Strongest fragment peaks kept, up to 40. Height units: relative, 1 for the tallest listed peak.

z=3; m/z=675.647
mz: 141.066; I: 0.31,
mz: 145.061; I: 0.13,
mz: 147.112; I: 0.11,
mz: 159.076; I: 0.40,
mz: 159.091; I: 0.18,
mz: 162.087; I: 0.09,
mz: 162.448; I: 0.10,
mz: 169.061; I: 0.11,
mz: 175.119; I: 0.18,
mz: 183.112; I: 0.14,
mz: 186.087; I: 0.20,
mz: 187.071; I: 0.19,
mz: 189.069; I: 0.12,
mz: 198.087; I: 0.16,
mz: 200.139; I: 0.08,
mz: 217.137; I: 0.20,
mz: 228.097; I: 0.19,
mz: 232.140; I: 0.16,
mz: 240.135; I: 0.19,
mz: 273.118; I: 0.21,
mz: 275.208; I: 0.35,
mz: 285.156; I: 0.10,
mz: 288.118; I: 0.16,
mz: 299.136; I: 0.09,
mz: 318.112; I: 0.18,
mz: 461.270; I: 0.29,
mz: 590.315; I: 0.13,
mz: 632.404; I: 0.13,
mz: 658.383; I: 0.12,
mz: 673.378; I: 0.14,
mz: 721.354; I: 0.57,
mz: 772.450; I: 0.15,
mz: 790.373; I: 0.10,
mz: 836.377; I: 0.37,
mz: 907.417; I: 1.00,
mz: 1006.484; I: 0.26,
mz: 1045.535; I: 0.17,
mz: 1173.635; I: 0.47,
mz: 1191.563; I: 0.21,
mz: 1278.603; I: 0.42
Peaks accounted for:
mz,ion
141.066,b_2-H2O
145.061,internal-SG
147.112,y_1
159.076,b_2
169.061,internal-EG-H2O
186.087,internal-GQ
187.071,internal-EG
189.069,internal-GM
198.087,b_3-H2O
273.118,internal-SGQ
275.208,y_2
285.156,internal-GQV
288.118,internal-GTE
299.136,b_4-H2O
318.112,internal-EGM
461.270,y_4
590.315,y_5
721.354,y_6
790.373,y_15(2+)
836.377,y_7
907.417,y_8
1006.484,y_9
1191.563,y_11
1278.603,y_12
Best match: ASGTEGMISGQVADMEGEKK (confident)
PTMs: none | Elemental formula: C81H137N23O33S2 | Theoretical neutral mass: 2023.9191 Da | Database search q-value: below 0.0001 | Protein match: Farnesyl diphosphate synthase (BG04_1373, A0A0B6AJ33) | Residues: 150-169 | Species: Priestia megaterium | Neutral mass: 2023.919 Da

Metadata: Sample organism: Priestia megaterium NBRC 15308 = ATCC 14581. Sample conditions: strain: NBRC 15308 (ATCC 14581). Proteolysis: trypsin. Instrument: Q Exactive.